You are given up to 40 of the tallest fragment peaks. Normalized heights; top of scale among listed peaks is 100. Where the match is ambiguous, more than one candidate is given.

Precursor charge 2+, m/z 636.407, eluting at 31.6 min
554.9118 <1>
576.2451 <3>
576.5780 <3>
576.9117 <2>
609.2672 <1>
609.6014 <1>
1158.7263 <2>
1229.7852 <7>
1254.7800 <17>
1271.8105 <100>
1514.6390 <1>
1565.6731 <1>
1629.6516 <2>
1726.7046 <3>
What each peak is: {"1271.8105": "precursor"}
Call: GPRRRPPLLPL
Chance of being right: 60%
Measured neutral mass: 1270.799 Da

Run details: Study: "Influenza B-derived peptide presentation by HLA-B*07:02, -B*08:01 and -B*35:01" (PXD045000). The sample was taken from Homo sapiens. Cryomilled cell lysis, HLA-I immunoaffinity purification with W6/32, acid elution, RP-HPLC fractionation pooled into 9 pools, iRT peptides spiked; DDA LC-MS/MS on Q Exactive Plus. Sample conditions: strain: C1R.B*07:02; material: B-lymphoblastoid cells; genotype: transfected with HLA-B*07:02; treatment: uninfected; extract: HLA class I peptides immunopurified with W6/32 antibody; fraction: pool 4. The samples were not digested with a protease.